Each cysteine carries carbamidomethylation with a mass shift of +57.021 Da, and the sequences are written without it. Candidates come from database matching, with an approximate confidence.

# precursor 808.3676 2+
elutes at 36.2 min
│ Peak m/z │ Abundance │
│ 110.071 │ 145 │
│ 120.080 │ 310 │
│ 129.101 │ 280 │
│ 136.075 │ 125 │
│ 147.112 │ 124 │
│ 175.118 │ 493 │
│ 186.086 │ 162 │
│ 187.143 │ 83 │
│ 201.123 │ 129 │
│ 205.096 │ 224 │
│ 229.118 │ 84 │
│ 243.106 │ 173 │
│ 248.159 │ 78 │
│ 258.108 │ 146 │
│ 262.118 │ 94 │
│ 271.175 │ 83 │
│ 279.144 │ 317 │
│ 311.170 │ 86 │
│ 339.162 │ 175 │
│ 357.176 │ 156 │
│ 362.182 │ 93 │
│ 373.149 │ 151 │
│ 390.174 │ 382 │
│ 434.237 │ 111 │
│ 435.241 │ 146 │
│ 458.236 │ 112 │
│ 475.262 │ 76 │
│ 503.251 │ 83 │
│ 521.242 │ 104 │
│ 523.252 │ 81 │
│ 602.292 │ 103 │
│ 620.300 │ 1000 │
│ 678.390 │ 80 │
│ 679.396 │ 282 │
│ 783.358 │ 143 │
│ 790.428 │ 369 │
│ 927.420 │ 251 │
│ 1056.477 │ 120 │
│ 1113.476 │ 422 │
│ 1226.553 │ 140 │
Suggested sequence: FGGQIGEGSYPGW(diox)TK
Confidence in the match: 70%
Fragment matches: 147.112 y1+, 248.159 y2+, 523.252 y4+, 620.300 y5+, 783.358 y6+, 927.420 y8+, 1056.477 y9+, 1113.476 y10+, 1226.553 y11+, 205.096 b2+, 262.118 b3+, 390.174 b4+, 503.251 b5+, 129.101 y1-H2O+, 602.292 y5-H2O+, 373.149 b4-NH3+, 362.182 a4+, 475.262 a5+, 186.086 int GQ, 243.106 int GGQ, 357.176 int IGEG, 120.080 imm(F), 136.075 imm(Y)

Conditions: The proteins underwent trypsin digestion. Which instrument and fragmentation? Orbitrap Exploris 480 and HCD.